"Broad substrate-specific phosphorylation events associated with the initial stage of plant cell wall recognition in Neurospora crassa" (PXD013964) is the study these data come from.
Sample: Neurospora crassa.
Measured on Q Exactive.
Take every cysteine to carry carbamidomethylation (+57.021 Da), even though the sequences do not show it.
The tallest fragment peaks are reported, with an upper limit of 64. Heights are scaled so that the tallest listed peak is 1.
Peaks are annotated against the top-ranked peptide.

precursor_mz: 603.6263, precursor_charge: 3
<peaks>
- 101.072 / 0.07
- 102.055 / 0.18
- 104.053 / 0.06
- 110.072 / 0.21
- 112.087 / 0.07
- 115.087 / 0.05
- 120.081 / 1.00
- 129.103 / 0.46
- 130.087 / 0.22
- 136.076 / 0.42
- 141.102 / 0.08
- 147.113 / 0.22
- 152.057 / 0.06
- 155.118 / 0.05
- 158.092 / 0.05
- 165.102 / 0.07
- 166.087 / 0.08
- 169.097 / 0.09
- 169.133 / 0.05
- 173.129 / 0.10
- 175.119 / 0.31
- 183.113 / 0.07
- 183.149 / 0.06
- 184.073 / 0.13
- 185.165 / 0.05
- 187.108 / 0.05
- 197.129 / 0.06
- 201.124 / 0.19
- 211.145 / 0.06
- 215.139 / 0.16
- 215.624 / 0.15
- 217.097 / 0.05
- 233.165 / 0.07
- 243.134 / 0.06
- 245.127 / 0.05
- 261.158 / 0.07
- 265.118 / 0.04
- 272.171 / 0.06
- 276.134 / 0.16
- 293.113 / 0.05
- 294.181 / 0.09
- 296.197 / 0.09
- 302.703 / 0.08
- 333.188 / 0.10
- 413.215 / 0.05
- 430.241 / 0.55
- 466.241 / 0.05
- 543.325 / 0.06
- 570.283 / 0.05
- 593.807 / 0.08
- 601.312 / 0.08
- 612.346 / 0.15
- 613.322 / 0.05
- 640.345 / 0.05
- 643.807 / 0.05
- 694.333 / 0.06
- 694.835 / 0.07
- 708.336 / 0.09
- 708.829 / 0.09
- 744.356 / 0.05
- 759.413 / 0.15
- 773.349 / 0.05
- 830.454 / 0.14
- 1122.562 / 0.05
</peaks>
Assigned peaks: 120.081 = immonium F; 430.241 = y4; 136.076 = immonium Y; 175.119 = y1; 201.124 = b2; 102.055 = immonium E; 276.134 = internal-FQ; 215.624 = y4++; 759.413 = y7-H3PO4; 612.346 = y6-H3PO4; 830.454 = y8-H3PO4; 173.129 = a2; 333.188 = y3; 169.097 = internal-PA; 296.197 = b3-H2O; 141.102 = internal-PA-CO; 183.113 = b2-H2O; 112.087 = immonium R-NH3; 233.165 = internal-LF-CO; 101.072 = immonium Q; 261.158 = internal-LF; 183.149 = internal-LP-CO; 211.145 = internal-LP; 543.325 = y5; 413.215 = y4-NH3; 293.113 = internal-YE; 158.092 = y1-NH3; 245.127 = y2-NH3; 1122.562 = y10-H3PO4; 265.118 = internal-YE-CO
Best hit: ISLFQYEAFS(ph)LPASR [99%]
Mods: phosphorylation on S10
Calculated mass: 1807.8546 Da